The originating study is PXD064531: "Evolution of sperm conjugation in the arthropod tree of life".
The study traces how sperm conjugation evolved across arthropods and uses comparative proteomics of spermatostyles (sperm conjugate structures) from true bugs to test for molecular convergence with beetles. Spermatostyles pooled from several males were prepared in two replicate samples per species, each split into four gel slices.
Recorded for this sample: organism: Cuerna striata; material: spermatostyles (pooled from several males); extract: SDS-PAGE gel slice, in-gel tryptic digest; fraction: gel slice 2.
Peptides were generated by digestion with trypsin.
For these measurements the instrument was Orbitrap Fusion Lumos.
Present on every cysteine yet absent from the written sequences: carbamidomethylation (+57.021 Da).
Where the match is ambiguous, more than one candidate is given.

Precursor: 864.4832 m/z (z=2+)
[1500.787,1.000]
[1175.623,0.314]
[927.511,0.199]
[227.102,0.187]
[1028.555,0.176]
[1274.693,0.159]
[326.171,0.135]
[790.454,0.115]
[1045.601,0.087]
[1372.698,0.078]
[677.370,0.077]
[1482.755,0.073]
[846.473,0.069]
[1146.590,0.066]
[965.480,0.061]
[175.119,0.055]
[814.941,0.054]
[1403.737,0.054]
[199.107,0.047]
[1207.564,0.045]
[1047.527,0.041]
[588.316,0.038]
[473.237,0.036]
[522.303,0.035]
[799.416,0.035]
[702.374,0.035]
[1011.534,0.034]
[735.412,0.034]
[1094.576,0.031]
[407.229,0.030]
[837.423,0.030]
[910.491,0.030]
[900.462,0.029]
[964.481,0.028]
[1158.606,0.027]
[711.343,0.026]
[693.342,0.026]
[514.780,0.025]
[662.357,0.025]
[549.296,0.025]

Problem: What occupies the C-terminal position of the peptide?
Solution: K (lysine).

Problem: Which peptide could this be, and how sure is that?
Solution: VKPEVFTHINRPYK
Estimated confidence: 99%
Close rivals: none found

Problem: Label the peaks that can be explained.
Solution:
- 407.229: y3
- 677.370: y5
- 790.454: y6
- 927.511: y7
- 1028.555: y8
- 514.780: y8^2
- 1175.623: y9
- 588.316: y9^2
- 1274.693: y10
- 1403.737: y11
- 702.374: y11^2
- 1500.787: y12
- 814.941: y13^2
- 910.491: y7-NH3
- 1011.534: y8-NH3
- 1158.606: y9-NH3
- 199.107: internal PE-CO
- 227.102: internal PE
- 326.171: internal PEV
- 473.237: internal PEVF
- 711.343: internal PEVFTH